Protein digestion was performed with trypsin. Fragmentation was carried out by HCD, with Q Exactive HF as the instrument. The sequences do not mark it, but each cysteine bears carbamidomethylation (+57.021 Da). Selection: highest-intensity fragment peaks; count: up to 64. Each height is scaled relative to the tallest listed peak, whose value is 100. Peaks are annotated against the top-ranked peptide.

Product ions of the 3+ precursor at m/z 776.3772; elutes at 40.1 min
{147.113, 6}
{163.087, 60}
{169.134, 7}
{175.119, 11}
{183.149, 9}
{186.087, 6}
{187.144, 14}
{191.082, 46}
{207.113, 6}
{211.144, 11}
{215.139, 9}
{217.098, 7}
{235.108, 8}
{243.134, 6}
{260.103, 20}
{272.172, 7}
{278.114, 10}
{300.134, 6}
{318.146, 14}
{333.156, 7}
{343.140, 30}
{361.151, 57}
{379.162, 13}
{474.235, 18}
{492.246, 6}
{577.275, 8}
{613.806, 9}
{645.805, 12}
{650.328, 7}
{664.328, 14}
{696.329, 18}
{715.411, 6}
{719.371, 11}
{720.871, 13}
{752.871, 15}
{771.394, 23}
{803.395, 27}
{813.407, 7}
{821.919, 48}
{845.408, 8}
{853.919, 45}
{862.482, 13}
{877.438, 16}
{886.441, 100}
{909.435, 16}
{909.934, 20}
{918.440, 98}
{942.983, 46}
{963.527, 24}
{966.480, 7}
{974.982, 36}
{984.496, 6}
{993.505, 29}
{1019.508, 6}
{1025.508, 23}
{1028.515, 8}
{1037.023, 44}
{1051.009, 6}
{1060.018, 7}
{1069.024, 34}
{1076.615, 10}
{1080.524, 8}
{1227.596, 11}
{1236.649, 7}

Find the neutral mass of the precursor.
Multiplying (m/z − 1.00728) by 3 gives a neutral mass of 2326.110 Da.

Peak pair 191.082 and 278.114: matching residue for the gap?
They sit 87.032 apart, and that matches serine (S) (residue mass 87.032).

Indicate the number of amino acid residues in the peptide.
Residues: 20.

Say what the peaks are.
175.119 (y1+); 272.172 (y2+); 577.275 (y10++); 645.805 (y11++); 696.329 (y12++); 752.871 (y13++); 803.395 (y14++); 853.919 (y15++); 918.440 (y16++); 974.982 (y17++); 650.328 (y17+++); 1025.508 (y18++); 1069.024 (y19++); 191.082 (b1+); 278.114 (b2+); 379.162 (b3+); 492.246 (b4+); 613.806 (y11-CH4SO++); 664.328 (y12-CH4SO++); 720.871 (y13-CH4SO++); 771.394 (y14-CH4SO++); 821.919 (y15-CH4SO++); 845.408 (y15-NH3++); 886.441 (y16-CH4SO++); 909.435 (y16-H2O++); 909.934 (y16-NH3++); 942.983 (y17-CH4SO++); 993.505 (y18-CH4SO++); 1037.023 (y19-CH4SO++); 1060.018 (y19-H2O++); 260.103 (b2-H2O+); 361.151 (b3-H2O+); 474.235 (b4-H2O+); 1019.508 (b9-H2O+); 163.087 (a1+); 187.144 (internal TI-CO); 215.139 (internal TI); 243.134 (internal IE)

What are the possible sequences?
[Carbamyl]-FSTIETTLTHSSPM[Oxidation]SYGRPR (0.90)